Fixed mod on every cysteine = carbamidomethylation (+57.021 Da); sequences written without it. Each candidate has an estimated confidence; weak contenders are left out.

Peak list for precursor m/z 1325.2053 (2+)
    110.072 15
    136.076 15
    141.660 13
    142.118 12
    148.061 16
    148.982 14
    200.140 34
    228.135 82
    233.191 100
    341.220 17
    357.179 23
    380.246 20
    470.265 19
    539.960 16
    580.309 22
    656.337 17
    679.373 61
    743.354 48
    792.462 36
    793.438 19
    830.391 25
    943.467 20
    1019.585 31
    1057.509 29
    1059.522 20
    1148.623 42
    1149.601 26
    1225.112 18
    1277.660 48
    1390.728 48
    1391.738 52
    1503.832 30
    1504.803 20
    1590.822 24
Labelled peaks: 1059.52: y11, 580.31: b5, 679.37: b6, 792.46: b7, 1019.59: b9, 1148.62: b10, 1277.66: b11, 1390.73: b12, 1503.83: b13, 228.14: int. GGL, 110.07: H immonium, 1391.74: b12 13C
Match: LDTLHVINLEEILSGGLSGEELNIA [good, 90%]
Chemical formula: C116H193N29O41
Matched intensity: 47%
Bonds covered: 9 of 24
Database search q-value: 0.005
Neutral mass: 2648.396 Da
Residues the ladder does not order: L1-H5, N8-L9, G15-A25

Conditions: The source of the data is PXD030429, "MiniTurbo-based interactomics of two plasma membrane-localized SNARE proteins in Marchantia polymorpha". Sampled organism(s): Marchantia polymorpha. The peptides result from digestion with trypsin. Fragmentation was carried out by HCD, with Q Exactive as the instrument.